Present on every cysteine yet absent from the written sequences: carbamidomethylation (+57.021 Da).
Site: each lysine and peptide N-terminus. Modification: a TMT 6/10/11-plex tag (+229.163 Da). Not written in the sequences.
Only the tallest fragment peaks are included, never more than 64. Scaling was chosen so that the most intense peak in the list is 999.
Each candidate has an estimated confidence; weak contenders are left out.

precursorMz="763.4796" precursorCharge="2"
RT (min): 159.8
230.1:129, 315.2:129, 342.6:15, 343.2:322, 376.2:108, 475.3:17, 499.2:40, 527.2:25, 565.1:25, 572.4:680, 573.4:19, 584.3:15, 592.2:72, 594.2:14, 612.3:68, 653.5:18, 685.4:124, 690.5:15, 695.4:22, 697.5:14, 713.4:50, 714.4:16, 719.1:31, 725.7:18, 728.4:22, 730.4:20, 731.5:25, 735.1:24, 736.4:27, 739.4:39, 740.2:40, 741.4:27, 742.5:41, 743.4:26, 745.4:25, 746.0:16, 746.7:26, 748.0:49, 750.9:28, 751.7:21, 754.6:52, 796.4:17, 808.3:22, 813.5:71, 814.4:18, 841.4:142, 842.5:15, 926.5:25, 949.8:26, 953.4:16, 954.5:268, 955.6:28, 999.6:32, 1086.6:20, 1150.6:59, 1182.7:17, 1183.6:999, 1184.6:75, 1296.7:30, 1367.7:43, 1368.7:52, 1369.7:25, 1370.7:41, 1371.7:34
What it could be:
#1 IPSWQIPVK, probability 0.99
Chemical formula: C68[13C]8H122N14[15N]2O16; Error: +0.8 ppm; Bond coverage: 8 of 8; Protein match: Peroxisomal membrane protein PEX14 (PEX14, O75381); Location: 238-246; Neutral mass: 1524.945 Da; Order not fixed by the main ion series: none
Interpreted peaks:
- a1, 315.2
- b1, 343.2
- y1, 376.2
- y2, 475.3
- a3, 499.2
- b3, 527.2
- y3, 572.4
- y3 13C, 573.4
- y8++, 592.2
- y4, 685.4
- b4-H2O, 695.4
- b4, 713.4
- b4 13C, 714.4
- p-H2O++, 754.6
- y5, 813.5
- y5 13C, 814.4
- b5, 841.4
- b5 13C, 842.5
- a6, 926.5
- b6, 954.5
- b6 13C, 955.6
- y6, 999.6
- y7, 1086.6
- b8, 1150.6
- y8, 1183.6
- y8 13C, 1184.6

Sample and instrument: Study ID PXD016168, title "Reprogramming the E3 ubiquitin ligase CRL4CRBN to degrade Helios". organism=Homo sapiens. Sample details: run type: fraction series; strain: Jurkat; material: cells; health: T-cell acute lymphoblastic leukemia cell line; time: 4 hours; tmt channels: vehicle (DMSO) x3, ALV1 1 µM, ALV2 1 µM; fraction: 4. The digestion used trypsin. Which instrument and fragmentation? Orbitrap Fusion Lumos and CID. Fragment m/z values are accurate only to about 0.5.